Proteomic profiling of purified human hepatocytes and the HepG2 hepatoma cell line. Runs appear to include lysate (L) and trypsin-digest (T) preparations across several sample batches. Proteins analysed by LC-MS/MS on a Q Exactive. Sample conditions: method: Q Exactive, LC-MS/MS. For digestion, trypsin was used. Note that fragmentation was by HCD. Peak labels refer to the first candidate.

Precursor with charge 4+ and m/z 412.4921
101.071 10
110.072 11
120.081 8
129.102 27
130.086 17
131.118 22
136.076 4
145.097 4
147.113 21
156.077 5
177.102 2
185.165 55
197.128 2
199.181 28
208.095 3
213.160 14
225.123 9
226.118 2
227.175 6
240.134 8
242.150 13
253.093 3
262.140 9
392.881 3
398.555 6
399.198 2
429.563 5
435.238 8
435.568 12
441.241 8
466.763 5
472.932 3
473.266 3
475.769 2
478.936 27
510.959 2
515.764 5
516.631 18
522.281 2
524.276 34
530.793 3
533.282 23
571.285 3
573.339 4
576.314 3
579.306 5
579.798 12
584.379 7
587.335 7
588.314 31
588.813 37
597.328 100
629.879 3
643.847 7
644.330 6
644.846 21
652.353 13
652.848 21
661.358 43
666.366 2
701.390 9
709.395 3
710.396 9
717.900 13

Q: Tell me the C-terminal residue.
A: Lysine [K].

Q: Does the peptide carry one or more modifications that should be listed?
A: No modification to report.

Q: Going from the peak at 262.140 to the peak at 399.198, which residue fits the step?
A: The gap amounts to 137.058; the matching residue is histidine (H) at residue mass 137.059.

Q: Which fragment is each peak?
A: y1 at 147.11, y2 at 262.14, y3 at 399.20, y10 2+ at 597.33, y10 3+ at 398.56, y11 2+ at 661.36, y11 3+ at 441.24, y12 2+ at 717.90, y12 3+ at 478.94, y13 3+ at 516.63, b2 at 213.16, y1-H2O at 129.10, y1-NH3 at 130.09, y10-NH3 2+ at 588.81, y11-H2O 2+ at 652.35, y11-NH3 2+ at 652.85, a2 at 185.17, internal LI-CO at 199.18, internal QP at 226.12, internal LI at 227.18, internal IQ at 242.15, internal HD at 253.09, immonium Q at 101.07, immonium H at 110.07

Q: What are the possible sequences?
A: VLIQPSNRRAIHDK
Posterior probability: 99%

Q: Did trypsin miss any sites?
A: No cut occurred after R8 and R9, so the count is 2.

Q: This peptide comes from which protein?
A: Alpha-aminoadipic semialdehyde synthase, mitochondrial (AASS, Q9UDR5), residues 57 to 70.

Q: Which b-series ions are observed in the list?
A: b2.